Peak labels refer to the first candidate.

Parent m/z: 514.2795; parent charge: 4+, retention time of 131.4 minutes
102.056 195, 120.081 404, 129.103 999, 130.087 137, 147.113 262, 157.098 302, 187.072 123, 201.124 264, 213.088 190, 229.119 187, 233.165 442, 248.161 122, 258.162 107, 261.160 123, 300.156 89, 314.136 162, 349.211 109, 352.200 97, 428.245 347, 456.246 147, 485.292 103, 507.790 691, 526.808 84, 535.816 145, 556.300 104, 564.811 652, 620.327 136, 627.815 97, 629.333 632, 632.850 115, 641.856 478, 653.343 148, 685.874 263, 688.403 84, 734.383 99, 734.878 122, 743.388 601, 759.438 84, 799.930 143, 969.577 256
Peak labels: 147.113 y1+ | 248.161 y2+ | 349.211 y3+ | 507.790 y9++ | 564.811 y10++ | 629.333 y11++ | 685.874 y12++ | 743.388 y13++ | 799.930 y14++ | 157.098 b2+ | 456.246 b5+ | 130.087 y1-NH3+ | 556.300 y10-NH3++ | 620.327 y11-H2O++ | 734.383 y13-H2O++ | 734.878 y13-NH3++ | 129.103 a2+ | 187.072 int. EG | 201.124 int. VE-CO | 229.119 int. VE | 300.156 int. EGL | 102.056 imm(E)
Likeliest peptide: GVEGLIDIENPNRVAQTTK 99%
Modified residues: none
Chemical formula: C87H148N26O31
Monoisotopic mass: 2053.0804 Da
From protein: 28 kDa heat- and acid-stable phosphoprotein (PDAP1, Q13442)
Precursor neutral mass: 2053.089 Da
Residues whose order the peaks leave open: G1-V2, E3-L5, P11-Q16

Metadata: The sample was taken from Homo sapiens. Experimental condition: material: colorectal tissue, microdissected cells (FFPE); clinical group: adenoma. Proteolysis was carried out with trypsin. The method of fragmentation was HCD.